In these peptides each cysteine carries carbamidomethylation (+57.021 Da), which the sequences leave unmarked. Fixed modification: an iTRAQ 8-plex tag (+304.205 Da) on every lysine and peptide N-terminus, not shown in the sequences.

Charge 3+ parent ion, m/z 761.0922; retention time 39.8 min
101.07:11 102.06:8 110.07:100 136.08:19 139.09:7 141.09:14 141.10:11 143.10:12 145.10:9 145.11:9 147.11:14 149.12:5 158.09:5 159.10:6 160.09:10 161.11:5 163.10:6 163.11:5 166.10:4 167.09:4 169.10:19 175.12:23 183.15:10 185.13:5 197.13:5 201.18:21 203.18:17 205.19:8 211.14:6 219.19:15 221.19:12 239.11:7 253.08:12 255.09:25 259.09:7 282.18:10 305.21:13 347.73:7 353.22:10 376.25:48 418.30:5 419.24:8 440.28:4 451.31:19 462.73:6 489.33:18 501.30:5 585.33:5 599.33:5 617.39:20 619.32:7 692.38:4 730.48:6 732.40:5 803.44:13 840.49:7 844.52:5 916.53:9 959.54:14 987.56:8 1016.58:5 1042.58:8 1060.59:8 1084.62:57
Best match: AIQLNDTHPAIAIAELMR (secure, 99%)
Elemental formula: C93[13C]7H169N28[15N]O29S | Precursor error: -0.8 ppm | Share of listed intensity explained: 56% | Bonds covered: 15 of 17 | From protein: Alpha-1,4 glucan phosphorylase (MAE_20180, B0JXL3) | Position in protein: 336-353 | Neutral mass: 2280.255 Da
Fragment annotation:
- immonium Q, 101.07
- immonium E, 102.06
- immonium H, 110.07
- int(PA-CO), 141.10
- y1-NH3+, 158.09
- int(PA), 169.10
- y1+, 175.12
- int(AI), 185.13
- int(TH), 239.11
- int(PAI), 282.18
- int(PAIA), 353.22
- b1+, 376.25
- y3+, 419.24
- b2+, 489.33
- b8++, 599.33
- b3+, 617.39
- y5+, 619.32
- b4+, 730.48
- y6+, 732.40
- y7+, 803.44
- b5+, 844.52
- y8+, 916.53
- b6+, 959.54
- y9+, 987.56
- b7-H2O+, 1042.58
- b7+, 1060.59
- y10+, 1084.62

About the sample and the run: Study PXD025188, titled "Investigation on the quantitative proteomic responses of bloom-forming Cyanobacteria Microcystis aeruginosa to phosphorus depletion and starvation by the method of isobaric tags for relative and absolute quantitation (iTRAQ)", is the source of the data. Sample source (organism): Microcystis aeruginosa. Recorded for this sample: strain: FACHB-905; material: cells; medium: BG-11 with varied phosphorus; time: 7 days; mixed conditions: phosphorus 5.4 mg/L (2 replicates), 0.054 mg/L (3 replicates), 0 mg/L (3 replicates); fraction: SCX fraction 9. Proteins were proteolysed with trypsin. MS2 spectra: HCD, acquired on Q Exactive HF.